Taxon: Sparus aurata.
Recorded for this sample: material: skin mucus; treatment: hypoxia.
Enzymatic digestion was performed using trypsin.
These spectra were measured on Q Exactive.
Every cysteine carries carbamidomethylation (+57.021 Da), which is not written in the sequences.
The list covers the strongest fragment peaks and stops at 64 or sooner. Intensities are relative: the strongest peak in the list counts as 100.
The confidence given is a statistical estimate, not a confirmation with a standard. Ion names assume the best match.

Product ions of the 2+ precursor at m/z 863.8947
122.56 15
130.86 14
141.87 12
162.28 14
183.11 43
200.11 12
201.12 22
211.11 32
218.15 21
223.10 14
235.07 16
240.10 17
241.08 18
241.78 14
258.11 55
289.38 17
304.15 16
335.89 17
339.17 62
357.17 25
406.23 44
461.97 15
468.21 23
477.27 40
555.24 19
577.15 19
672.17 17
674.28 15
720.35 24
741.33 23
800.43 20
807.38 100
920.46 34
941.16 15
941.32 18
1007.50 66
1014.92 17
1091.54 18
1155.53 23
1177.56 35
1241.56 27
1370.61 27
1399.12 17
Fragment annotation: {"y2": 218.15, "y4": 406.23, "y5": 477.27, "y7": 720.35, "y8": 807.38, "y9": 920.46, "y10": 1007.50, "y12": 1241.56, "y13": 1370.61, "b3": 357.17, "y12-CH4SO": 1177.56, "b2-H2O": 211.11, "b3-H2O": 339.17, "b4-H2O": 468.21, "b5-H2O": 555.24, "a2": 201.12, "internal SM(ox)": 235.07, "internal QE-H2O": 240.10, "internal QE": 258.11}
Plausible peptides:
* EVQESM(ox)SISNEASTAK (confidence 90%)
* EQVESM(ox)SISNEASTAK (confidence 5%)
These differ by one swap of neighbours.
Mods: oxidation on M6; Molecular formula: C68H115N19O31S; Monoisotopic mass: 1725.7727 Da; Cleavages seen: 9 of 15; Species: Sparus aurata; Precursor neutral mass: 1725.775 Da